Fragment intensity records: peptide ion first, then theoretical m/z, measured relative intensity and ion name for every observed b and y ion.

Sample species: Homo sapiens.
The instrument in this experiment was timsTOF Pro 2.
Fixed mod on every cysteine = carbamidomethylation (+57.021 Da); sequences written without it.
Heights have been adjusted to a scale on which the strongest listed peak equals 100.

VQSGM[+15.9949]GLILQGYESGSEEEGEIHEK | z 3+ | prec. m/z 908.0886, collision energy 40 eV
315.166:59 b3
413.214:64 y3
519.223:50 b5
576.245:25 b6
622.276:57 y11 2+
655.341:59 y5
689.329:52 b7
712.362:22 y6
730.313:65 y13 2+
802.413:100 b8
840.355:59 y15 2+
841.405:58 y7
904.384:55 y16 2+
915.497:37 b9
960.927:73 y17 2+
970.448:25 y8
1043.555:25 b10
1102.521:24 y20 2+
1204.550:35 y22 2+
1248.066:37 y23 2+
1679.703:56 y15

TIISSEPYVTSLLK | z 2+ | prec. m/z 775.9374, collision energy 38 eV
460.313:68 y4
561.361:54 y5
920.545:100 y8
1049.588:48 y9
1136.620:50 y10
1223.652:71 y11
1336.736:17 y12

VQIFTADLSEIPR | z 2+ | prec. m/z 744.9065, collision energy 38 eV
228.134:93 b2
272.172:83 y2
341.218:53 b3
385.256:83 y3
488.287:45 b4
514.298:46 y4
589.334:22 b5
601.330:80 y5
660.372:48 b6
714.414:79 y6
775.398:62 b7
829.441:75 y7
888.483:23 b8
900.479:48 y8
1001.526:60 y9
1148.595:100 y10
1261.679:32 y11

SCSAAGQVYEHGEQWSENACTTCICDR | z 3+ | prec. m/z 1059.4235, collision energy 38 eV
335.102:88 b3
450.177:100 y3
563.261:92 y4
662.256:51 b7
925.387:77 y7
1062.420:24 y17 2+